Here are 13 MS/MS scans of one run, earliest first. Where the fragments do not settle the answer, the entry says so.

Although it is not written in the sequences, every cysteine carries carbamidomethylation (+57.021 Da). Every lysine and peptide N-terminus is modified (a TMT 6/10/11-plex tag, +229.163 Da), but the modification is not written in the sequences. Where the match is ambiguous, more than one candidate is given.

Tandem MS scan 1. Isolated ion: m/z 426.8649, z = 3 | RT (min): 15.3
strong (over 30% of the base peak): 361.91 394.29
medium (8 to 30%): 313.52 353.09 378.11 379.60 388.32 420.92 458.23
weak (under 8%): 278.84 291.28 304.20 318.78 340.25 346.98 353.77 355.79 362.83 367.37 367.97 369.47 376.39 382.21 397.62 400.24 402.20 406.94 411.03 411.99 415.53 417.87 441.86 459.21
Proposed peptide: S(ph)RTS(ph)PVSR
Match probability: 50%
Close rivals: SRT(ph)S(ph)PVSR, probability 25%; S(ph)RT(ph)SPVSR, probability 10%; other, probability 15%
The doubt is over which residue is modified.
Source protein: Serine/arginine repetitive matrix protein 2 (Srrm2, Q8BTI8)
Ion assignments (best match):
313.52 → y5 2+
394.29 → p-H3PO4 3+
420.92 → p-H2O 3+
458.23 → y4
459.21 → y4 M+1

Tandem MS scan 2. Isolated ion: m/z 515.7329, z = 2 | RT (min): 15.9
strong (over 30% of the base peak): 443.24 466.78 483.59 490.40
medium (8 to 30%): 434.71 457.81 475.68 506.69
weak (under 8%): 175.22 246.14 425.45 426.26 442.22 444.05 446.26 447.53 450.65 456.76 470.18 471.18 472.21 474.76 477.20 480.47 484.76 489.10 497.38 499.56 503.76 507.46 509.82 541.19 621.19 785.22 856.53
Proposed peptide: SGS(ph)PM(ox)AR
Match probability: 80%
Close rivals: S(ph)GSPM(ox)AR, probability 10%
The doubt is over which residue is modified.
Source protein: Myelin basic protein (Mbp, P04370)
Ion assignments (best match):
443.24 → b3-H3PO4
444.05 → b3-H3PO4 M+1
466.78 → p-H3PO4 2+
472.21 → y4-H2O
490.40 → y4
506.69 → p-H2O 2+
541.19 → b3

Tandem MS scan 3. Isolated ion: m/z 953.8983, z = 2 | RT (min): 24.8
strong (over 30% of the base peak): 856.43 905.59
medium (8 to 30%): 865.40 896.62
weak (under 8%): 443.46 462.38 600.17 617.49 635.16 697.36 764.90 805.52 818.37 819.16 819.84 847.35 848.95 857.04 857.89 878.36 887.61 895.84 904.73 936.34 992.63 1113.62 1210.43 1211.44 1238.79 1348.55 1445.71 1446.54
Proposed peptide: SGS(ph)RPQS(ph)PSGDAESR
Match probability: 55%
Close rivals: S(ph)GSRPQS(ph)PSGDAESR, probability 30%; other, probability 15%
The doubt is over which residue is modified.
Ion assignments (best match):
443.46 → b3-H3PO4
818.37 → y8
887.61 → y9-H3PO4
1210.43 → y11

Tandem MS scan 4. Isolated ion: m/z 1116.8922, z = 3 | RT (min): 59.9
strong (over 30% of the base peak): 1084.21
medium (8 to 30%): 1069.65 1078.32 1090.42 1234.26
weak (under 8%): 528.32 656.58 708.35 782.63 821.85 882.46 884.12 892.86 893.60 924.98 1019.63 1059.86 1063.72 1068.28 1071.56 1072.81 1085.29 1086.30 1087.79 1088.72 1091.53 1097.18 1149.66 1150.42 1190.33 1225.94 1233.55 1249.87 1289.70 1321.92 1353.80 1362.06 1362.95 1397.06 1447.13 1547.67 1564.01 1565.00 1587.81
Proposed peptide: YWEIEAS(ph)EVMLSTRIGSGSFGTVYK
Match probability: 60%
Close rivals: other, probability 40%
Ion assignments:
1069.65 → y8-H2O
1084.21 → p-H3PO4 3+
1090.42 → b7-H3PO4
1091.53 → b7-H3PO4 M+1

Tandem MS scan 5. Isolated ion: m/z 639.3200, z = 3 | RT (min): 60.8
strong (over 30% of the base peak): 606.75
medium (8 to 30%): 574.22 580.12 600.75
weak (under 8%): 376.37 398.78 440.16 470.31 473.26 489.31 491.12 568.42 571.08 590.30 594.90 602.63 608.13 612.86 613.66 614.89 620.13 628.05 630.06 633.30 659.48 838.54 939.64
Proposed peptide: SRES(ph)S(ph)PSHGLLK
Match probability: 45%
Close rivals: S(ph)RESS(ph)PSHGLLK, probability 30%; SRESS(ph)PS(ph)HGLLK, probability 5%; S(ph)RES(ph)SPSHGLLK, probability 5%
The doubt is over which residue is modified.
Source protein: Deubiquitinating protein VCPIP1 (Vcpip1, Q8CDG3)
Ion assignments (best match):
489.31 → y2
491.12 → y7 2+
574.22 → y8 2+ or a3
580.12 → b8-H3PO4 2+
606.75 → p-H3PO4 3+
659.48 → y4

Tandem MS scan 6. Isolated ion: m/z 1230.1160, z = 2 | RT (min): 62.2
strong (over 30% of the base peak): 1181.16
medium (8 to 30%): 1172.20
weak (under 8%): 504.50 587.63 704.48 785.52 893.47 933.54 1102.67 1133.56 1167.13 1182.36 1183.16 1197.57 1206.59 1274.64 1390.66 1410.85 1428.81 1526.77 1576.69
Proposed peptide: KES(ph)GEGAEAEGATAEGAK
Match probability: 90%
Monoisotopic mass: 2458.2197 Da | Cleavages seen: 6 of 17 | Source protein: Myristoylated alanine-rich C-kinase substrate (Marcks, P26645)
Ion assignments:
704.48 → y5
785.52 → b3-H3PO4
933.54 → y8
1133.56 → y10
1181.16 → p-H3PO4 2+
1197.57 → b7
1390.66 → y13
1428.81 → b10-H3PO4
1526.77 → b10
1576.69 → y15

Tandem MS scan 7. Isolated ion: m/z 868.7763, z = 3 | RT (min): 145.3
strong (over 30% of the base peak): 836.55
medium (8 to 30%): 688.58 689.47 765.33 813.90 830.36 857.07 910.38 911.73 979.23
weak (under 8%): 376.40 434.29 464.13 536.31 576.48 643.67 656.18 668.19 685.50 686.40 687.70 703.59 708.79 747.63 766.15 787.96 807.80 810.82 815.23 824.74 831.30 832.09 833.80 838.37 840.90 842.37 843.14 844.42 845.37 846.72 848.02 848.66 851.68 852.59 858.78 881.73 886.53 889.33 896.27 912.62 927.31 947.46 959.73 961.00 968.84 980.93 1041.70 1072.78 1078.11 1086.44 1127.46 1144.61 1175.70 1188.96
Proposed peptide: SVSS(ph)IPVPQDIMDTHPASGK
Match probability: 50%
Close rivals: SVS(ph)SIPVPQDIMDTHPASGK, probability 35%; S(ph)VSSIPVPQDIMDTHPASGK, probability 10%
The doubt is over which residue is modified.
Source protein: Autophagy-related protein 16-1 (Atg16l1, Q8C0J2)
Ion assignments (best match):
376.40 → y1
685.50 → b5-H3PO4
688.58 → y5
689.47 → y5 M+1
765.33 → b5-H2O or y12 2+
813.90 → y13 2+
836.55 → p-H3PO4 3+
910.38 → b15-H3PO4 2+
911.73 → y15 2+
979.23 → b7

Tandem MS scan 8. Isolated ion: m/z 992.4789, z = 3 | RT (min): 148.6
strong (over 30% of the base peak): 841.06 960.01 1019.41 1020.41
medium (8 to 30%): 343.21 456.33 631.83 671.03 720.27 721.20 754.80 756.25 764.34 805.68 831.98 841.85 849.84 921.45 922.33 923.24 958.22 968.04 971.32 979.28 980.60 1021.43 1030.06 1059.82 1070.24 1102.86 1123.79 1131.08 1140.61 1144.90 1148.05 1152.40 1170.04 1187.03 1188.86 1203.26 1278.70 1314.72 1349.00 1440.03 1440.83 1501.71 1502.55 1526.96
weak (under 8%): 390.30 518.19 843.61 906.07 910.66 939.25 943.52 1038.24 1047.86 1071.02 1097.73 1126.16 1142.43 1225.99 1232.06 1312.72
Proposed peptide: LLPSSGPCVAEVSTAEEPSPPST(ph)PTR
Match probability: 50%
Close rivals: LLPSSGPCVAEVSTAEEPSPPS(ph)TPTR, probability 20%; LLPSSGPCVAEVSTAEEPSPPSTPT(ph)R, probability 15%; other, probability 15%
The doubt is over which residue is modified.
Source protein: Zinc finger ZZ-type and EF-hand domain-containing protein 1 (Zzef1, Q5SSH7)
Ion assignments (best match):
343.21 → b1
456.33 → b2
764.34 → b13 2+
841.06 → b15-H2O 2+
849.84 → b15 2+
921.45 → y9-H3PO4
922.33 → y8
960.01 → p-H3PO4 3+
968.04 → y18 2+
979.28 → b17 2+
1019.41 → y9
1020.41 → y9 M+1
1140.61 → b9
1312.72 → a11

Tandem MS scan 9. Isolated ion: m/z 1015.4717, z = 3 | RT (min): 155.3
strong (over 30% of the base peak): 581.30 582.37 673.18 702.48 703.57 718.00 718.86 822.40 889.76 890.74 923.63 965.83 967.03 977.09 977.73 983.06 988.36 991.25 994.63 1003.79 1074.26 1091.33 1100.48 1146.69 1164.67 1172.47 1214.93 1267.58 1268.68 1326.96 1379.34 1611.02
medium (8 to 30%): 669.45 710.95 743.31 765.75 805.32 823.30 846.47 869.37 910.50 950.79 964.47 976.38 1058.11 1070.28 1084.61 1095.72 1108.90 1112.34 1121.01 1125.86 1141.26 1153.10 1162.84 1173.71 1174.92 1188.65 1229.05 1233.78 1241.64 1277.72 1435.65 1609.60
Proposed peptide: GGPFNPGSGGPLPASS(ph)PSSFDGPSPPDPR
Match probability: 45%
Close rivals: GGPFNPGSGGPLPASSPSS(ph)FDGPSPPDPR, probability 20%; GGPFNPGSGGPLPASSPS(ph)SFDGPSPPDPR, probability 10%; GGPFNPGSGGPLPAS(ph)SPSSFDGPSPPDPR, probability 5%; other, probability 20%
The doubt is over which residue is modified.
Source protein: SH3 and multiple ankyrin repeat domains protein 1 (Shank1, D3YZU1)
Ion assignments (best match):
581.30 → y5
582.37 → y5 M+1
702.48 → b5
703.57 → b5 M+1
805.32 → y15 2+ or y8-NH3
822.40 → y8
823.30 → y8 M+1
889.76 → y17 2+
983.06 → p-H3PO4 3+
994.63 → y19 2+
1084.61 → y10
1112.34 → b21 2+
1172.47 → y24 2+
1229.05 → y25 2+
1267.58 → b12
1268.68 → b12 M+1
1435.65 → b14 or b28 2+
1609.60 → y15

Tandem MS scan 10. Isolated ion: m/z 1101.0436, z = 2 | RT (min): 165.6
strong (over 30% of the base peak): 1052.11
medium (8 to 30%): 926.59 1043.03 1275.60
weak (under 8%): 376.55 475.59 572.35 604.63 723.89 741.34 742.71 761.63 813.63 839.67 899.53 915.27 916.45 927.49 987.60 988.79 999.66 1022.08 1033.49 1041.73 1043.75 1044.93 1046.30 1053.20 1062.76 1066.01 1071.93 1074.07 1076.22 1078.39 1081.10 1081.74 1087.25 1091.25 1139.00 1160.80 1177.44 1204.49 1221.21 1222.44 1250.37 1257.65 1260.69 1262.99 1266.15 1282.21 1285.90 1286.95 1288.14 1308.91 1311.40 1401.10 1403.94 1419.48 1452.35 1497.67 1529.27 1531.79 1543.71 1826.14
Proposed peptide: FSIGS(ph)DEDDSPGLPVK
Match probability: 60%
Close rivals: FS(ph)IGSDEDDSPGLPVK, probability 40%
The doubt is over which residue is modified.
Source protein: Anion exchange protein 3 (Slc4a3, P16283)
Ion assignments (best match):
475.59 → y2
572.35 → y3
742.71 → y5
839.67 → y6
916.45 → b6
926.59 → y7
927.49 → y7 M+1
1041.73 → y8
1052.11 → p-H3PO4 2+
1062.76 → b8-H3PO4
1177.44 → b9-H3PO4
1257.65 → b9-H2O
1275.60 → b9
1285.90 → y10
1286.95 → y10 M+1
1531.79 → b13-H3PO4

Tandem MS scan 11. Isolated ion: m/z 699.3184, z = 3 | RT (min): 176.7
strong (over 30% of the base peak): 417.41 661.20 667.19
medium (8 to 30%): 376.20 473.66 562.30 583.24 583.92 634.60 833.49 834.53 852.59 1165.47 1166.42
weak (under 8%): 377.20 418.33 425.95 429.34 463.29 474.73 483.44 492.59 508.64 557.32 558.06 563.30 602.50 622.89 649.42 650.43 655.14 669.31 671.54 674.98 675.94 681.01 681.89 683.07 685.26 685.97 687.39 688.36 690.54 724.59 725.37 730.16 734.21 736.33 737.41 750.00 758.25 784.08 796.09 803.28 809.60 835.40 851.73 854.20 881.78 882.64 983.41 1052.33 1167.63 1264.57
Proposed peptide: CPS(ph)PTMS(ph)LPSSWK
Match probability: 95%
Monoisotopic mass: 2094.9326 Da | Cleavages seen: 7 of 12 | Source protein: Synaptopodin (Synpo, Q8CC35)
Ion assignments:
376.20 → y1
377.20 → y1 M+1
417.41 → y5 2+
473.66 → y6 2+
557.32 → y7 2+
562.30 → y2
563.30 → y2 M+1
583.24 → b8-H3PO4 2+
622.89 → y8 2+
649.42 → y3
833.49 → y5
834.53 → y5 M+1
983.41 → b6
1052.33 → b7-H3PO4
1165.47 → b8-H3PO4

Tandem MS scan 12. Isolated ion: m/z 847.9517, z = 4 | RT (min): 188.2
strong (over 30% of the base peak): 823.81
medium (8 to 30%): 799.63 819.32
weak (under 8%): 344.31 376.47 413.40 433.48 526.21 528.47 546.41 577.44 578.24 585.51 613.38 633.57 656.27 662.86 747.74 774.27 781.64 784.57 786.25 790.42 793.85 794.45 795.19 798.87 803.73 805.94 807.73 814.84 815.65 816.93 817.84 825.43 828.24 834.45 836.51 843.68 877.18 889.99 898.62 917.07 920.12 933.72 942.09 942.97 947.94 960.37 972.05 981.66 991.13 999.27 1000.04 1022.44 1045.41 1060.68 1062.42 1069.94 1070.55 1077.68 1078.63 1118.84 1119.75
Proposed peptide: GGS(ph)LKGDIGGLTSALDNQRS(ph)PLSLGK
Match probability: 95%
Monoisotopic mass: 3387.7773 Da | Cleavages seen: 7 of 25 | Source protein: Voltage-dependent R-type calcium channel subunit alpha-1E (Cacna1e, Q61290)
Ion assignments:
433.48 → y2
577.44 → b7 2+
613.38 → b9-H3PO4 2+
633.57 → y4
784.57 → y20 3+
816.93 → b20-H3PO4 3+
819.32 → y12 2+
823.81 → p-H3PO4 4+
828.24 → b14-H3PO4 2+
960.37 → y23 3+
991.13 → b16 2+
1069.94 → y19-H3PO4 2+
1118.84 → y19 2+

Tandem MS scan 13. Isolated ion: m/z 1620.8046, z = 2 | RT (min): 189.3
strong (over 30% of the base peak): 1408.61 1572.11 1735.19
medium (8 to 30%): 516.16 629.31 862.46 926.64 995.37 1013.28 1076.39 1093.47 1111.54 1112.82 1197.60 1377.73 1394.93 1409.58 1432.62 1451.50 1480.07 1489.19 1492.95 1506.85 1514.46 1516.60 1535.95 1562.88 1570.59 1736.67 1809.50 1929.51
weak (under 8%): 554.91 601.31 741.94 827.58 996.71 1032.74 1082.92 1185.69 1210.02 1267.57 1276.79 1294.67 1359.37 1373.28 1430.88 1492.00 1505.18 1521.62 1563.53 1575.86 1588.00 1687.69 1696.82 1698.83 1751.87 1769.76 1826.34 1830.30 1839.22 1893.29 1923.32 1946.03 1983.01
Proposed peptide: GTQLPTVSPSPPVMIPTVPHTEYIEGS(ph)P
Match probability: 90%
Monoisotopic mass: 3239.6028 Da | Cleavages seen: 9 of 27 | Source protein: Microtubule-associated protein 6 (Map6, Q7TSJ2)
Ion assignments:
516.16 → b3
601.31 → a4
629.31 → b4
827.58 → b6
926.64 → b7
995.37 → b8-H2O
996.71 → b8-NH3
1013.28 → b8 or y18-H2O 2+
1093.47 → b9-NH3
1111.54 → y10-H3PO4
1197.60 → b10
1276.79 → b11-H2O
1294.67 → b11
1408.61 → y13-H3PO4
1451.50 → b25 2+
1480.07 → b26 2+
1506.85 → y13
1514.46 → b27-H3PO4 2+
1521.62 → y14-H3PO4
1572.11 → p-H3PO4 2+
1735.19 → b15
1751.87 → y16-H3PO4
1946.03 → y18-H3PO4

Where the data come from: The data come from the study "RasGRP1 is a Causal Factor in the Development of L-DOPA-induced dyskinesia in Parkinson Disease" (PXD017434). Species of origin: Mus musculus. The study asks how striatal RasGRP1 contributes to L-DOPA-induced dyskinesia in a 6-hydroxydopamine lesioned mouse model of Parkinson disease. Striatum from wild type and RasGRP1 knockout mice treated with L-DOPA was analysed by TMT-labelled phosphoproteomics, with both genotypes multiplexed in each plex. Recorded for this sample: material: striatum; treatment: L-DOPA; extract: phosphopeptide enrichment (Fe-NTA). enzyme=trypsin. The measurements used Orbitrap Fusion as the mass spectrometer and CID for fragmentation. Fragment m/z values are accurate only to about 0.5.